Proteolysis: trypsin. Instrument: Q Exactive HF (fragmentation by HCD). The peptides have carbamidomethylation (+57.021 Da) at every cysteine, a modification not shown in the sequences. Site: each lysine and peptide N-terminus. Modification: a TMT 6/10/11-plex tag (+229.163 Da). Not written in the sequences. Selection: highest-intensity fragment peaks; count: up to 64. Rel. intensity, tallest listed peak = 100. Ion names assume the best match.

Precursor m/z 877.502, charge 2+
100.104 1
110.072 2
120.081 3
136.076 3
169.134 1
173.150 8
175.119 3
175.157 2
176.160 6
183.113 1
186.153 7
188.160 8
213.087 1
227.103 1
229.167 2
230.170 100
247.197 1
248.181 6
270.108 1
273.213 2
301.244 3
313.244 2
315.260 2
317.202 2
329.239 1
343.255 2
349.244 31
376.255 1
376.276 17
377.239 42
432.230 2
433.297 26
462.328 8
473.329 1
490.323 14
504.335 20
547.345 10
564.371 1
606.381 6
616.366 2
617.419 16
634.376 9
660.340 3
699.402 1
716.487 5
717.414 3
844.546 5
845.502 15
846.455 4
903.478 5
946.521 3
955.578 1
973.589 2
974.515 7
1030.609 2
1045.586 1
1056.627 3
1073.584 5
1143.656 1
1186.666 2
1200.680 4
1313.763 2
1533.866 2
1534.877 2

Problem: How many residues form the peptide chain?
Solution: Peptide length = 13 residues.

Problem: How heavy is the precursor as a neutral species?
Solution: Subtract 1.00728 from the m/z and multiply the result by 2: 1752.989 Da.

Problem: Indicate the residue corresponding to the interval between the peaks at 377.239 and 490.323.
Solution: Gap: 113.084 | Match: leucine or isoleucine (L/I) | Residue mass: 113.084

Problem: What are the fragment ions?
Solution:
376.28,y1 +K
433.30,y2 +G
504.34,y3 +A
617.42,y4 +L
716.49,y5 +V
844.55,y7 +GA
973.59,y8 +E
377.24,b1 +F
490.32,b2 +L
547.35,b3 +G
634.38,b4 +S
955.58,y8-H2O
1056.63,y9-CH4SO
1143.66,y10-CH4SO
1200.68,y11-CH4SO
1313.76,y12-CH4SO
616.37,b4-H2O
717.41,b5-CH4SO
846.46,b6-CH4SO
903.48,b7-CH4SO
974.52,b8-CH4SO
1073.58,b9-CH4SO
1186.67,b10-CH4SO
349.24,a1
462.33,a2
606.38,a4
845.50,parent-CH4SO++
120.08,immonium F
230.17,whole tag

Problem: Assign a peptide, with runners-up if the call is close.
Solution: FLGSM(+15.99)EGAVLAGK, 99%

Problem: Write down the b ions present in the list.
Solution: b1, b2, b3 and b4.

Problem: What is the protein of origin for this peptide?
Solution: Amine oxidase (EHUX00137_LOCUS34661, A0A7S3WW15), residues 529 to 541 (not unique: other genes encoding it, 2).

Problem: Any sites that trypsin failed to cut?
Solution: The peptide contains none.

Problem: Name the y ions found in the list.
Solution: y1, y2, y3, y4, y5, y7 and y8.